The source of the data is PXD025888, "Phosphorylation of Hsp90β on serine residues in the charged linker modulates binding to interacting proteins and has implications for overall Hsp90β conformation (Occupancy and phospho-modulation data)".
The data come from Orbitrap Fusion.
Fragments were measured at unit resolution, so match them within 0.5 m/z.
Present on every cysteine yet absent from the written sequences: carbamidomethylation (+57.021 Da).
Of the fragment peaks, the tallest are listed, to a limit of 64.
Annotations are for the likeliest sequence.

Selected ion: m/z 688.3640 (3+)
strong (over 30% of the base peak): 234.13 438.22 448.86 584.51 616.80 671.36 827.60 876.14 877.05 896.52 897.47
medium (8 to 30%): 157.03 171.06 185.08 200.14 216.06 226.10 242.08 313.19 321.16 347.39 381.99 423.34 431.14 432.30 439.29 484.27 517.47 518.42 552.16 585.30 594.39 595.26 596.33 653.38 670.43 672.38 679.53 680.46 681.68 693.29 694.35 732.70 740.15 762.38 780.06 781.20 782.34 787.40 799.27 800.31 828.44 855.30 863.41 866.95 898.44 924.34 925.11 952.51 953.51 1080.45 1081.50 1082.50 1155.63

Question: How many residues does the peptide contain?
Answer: A total of 22 residues.

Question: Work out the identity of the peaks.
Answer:
ion	m/z
y3(2+) +ADK[+8.0142]	171.06
y4 +P	438.22
y6 +PK[+8.0142]	671.36
y8 +PQ	896.52
y8(2+)	448.86
y9(2+) +A	484.27
y11 +ST	1155.63
y17(2+)	827.60
y18(2+) +P	876.14
y19(3+) +P	616.80
b3 +SGA	216.06
b4 +P	313.19
b7 +PPS	594.39
y6-H2O	653.38
b14(2+) or y18(3+)	584.51
y4 13C	439.29
y6 13C	672.38

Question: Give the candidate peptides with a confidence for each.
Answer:
#1 SGAPPPSGSAVSTAPQPK[+8.0142]PADK[+8.0142] | 0.99

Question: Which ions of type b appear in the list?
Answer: b3, b4 and b7.

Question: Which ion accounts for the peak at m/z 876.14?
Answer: m/z 876.14 is identified as y18(2+), representing the last 18 residues (PPSGSAVSTAPQPKPADK), charge 2+.